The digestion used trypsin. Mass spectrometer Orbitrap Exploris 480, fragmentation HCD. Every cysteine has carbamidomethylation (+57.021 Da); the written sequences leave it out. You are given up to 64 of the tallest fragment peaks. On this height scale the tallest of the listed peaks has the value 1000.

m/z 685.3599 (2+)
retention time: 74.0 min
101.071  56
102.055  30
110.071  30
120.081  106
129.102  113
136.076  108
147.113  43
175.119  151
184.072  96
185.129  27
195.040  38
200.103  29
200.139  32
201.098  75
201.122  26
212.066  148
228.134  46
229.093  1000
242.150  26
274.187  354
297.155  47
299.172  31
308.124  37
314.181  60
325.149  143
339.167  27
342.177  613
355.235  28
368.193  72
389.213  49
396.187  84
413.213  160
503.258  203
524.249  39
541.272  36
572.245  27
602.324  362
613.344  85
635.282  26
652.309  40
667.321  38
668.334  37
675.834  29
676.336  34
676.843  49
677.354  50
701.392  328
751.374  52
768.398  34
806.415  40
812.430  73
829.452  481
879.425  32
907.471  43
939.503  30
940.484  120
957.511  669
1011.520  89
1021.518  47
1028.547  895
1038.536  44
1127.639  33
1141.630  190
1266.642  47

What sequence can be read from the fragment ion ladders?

Neutral precursor mass: 1368.705 Da, from m/z 685.3599 at charge 2+.

y series (read from the C-terminus; start 19.018, water plus a proton):
y1 175.119: +156.101 = R
y2 274.187: +99.068 = V
y3 389.213: +115.026 = D
y4 503.258: +114.045 = N
y5 602.324: +99.066 = V
y6 701.392: +99.068 = V
y7 829.452: +128.060 = Q
y8 957.511: +128.059 = Q
y9 1028.547: +71.036 = A
y10 1141.630: +113.083 = L/I
Intact peptide (MH+) less the final y ion: 228.08 = a gap consistent with M + P, or N + N

b-ion series, N-terminus onward, starting at 1.007 (a proton):
b2 229.093: +228.086 = a gap consistent with M + P, or N + N
b3 342.177: +113.084 = L/I
b4 413.213: +71.036 = A
b5 541.272: +128.059 = Q
b7 768.398: +227.126 = a gap consistent with A + R, or L/I + N, or Q + V

Together the steps give <gap 228.086>LAQQVVNDVR, with each open stretch written as its mass. I and L are not distinguished.

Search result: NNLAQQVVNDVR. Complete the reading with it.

- NN: calculated 228.086, observed 228.086
The peptide's calculated mass is 1368.711 Da.

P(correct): 0.99
Peak labels:
m/z 175.119: y1
m/z 274.187: y2
m/z 389.213: y3
m/z 503.258: y4
m/z 602.324: y5
m/z 701.392: y6
m/z 829.452: y7
m/z 957.511: y8
m/z 1028.547: y9
m/z 1141.630: y10
m/z 229.093: b2
m/z 342.177: b3
m/z 413.213: b4
m/z 541.272: b5
m/z 768.398: b7
m/z 812.430: y7-NH3
m/z 939.503: y8-H2O
m/z 940.484: y8-NH3
m/z 1011.520: y9-NH3
m/z 212.066: b2-NH3
m/z 325.149: b3-NH3
m/z 396.187: b4-NH3
m/z 524.249: b5-NH3
m/z 652.309: b6-NH3
m/z 751.374: b7-NH3
m/z 201.098: a2
m/z 314.181: a3
m/z 676.843: precursor-NH3++
m/z 185.129: internal LA
m/z 200.103: internal AQ
m/z 200.139: internal NL-CO
m/z 228.134: internal NL
m/z 299.172: internal NLA
m/z 101.071: immonium Q